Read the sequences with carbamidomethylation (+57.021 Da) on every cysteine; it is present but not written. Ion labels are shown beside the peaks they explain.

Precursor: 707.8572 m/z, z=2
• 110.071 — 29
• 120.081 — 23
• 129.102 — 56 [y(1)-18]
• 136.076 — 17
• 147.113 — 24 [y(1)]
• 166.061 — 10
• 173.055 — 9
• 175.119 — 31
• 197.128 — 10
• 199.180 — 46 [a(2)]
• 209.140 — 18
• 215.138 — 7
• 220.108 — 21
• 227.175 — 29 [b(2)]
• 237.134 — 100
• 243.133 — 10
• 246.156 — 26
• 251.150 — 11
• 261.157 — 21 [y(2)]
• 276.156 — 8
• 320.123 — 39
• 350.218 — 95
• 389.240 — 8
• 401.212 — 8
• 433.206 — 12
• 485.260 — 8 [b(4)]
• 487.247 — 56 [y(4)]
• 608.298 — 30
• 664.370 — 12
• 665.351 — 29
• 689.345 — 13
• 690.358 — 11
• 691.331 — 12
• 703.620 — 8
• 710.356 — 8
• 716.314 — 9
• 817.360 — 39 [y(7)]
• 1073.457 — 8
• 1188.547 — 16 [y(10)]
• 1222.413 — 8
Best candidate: LLEEISNEPENK
How sure: 99%
Mods: none
Theoretical neutral mass: 1413.6987 Da
Explained intensity: 31%
Bond coverage: 6 of 11
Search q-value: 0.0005
Protein: RNA helicase (LOC726768, A0A7M7GRP4)
Position in protein: 348-359

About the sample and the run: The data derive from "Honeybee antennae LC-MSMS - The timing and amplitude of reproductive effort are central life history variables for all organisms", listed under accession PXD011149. organism=Apis mellifera. Digest: trypsin. MS/MS acquired on Q Exactive.